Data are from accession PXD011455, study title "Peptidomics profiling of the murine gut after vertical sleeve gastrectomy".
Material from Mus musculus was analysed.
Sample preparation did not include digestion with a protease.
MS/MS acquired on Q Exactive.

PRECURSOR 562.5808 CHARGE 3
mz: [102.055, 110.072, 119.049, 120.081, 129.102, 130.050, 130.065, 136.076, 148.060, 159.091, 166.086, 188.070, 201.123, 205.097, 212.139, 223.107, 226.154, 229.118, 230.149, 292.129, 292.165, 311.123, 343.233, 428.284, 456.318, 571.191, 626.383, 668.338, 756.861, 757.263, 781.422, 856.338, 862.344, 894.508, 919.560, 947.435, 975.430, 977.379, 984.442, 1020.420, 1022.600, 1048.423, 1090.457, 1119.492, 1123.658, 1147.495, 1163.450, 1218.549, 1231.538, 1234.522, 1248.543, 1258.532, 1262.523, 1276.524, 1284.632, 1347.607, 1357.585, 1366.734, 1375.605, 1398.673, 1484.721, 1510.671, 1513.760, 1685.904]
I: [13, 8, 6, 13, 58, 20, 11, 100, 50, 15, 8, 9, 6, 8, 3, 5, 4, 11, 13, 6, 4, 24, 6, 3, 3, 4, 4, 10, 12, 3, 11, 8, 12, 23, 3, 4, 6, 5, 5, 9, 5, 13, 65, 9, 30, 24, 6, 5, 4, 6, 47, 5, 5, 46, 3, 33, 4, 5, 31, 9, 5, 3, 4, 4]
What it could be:
- IDYKSC[Carbamidomethyl]AHDWVYE | confident, 99%
PTMs: carbamidomethylation on C6
Chemical formula: C76H104N18O24S
Error: +0.8 ppm
Explained intensity: 55%
Cleavages seen: 6 of 12
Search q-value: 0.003
Annotated peaks:
136.08 → imm(Y)
1090.46 → b9+
148.06 → y1+
1248.54 → a10+
1276.52 → b10+
1347.61 → a11+
1375.61 → b11+
311.12 → y2+
130.05 → y1-H2O+
159.09 → imm(W)
102.06 → imm(E)
229.12 → b2+
110.07 → imm(H)
201.12 → a2+
975.43 → b8+
1258.53 → b10-H2O+
1357.59 → b11-H2O+
292.17 → internal YK
947.44 → a8+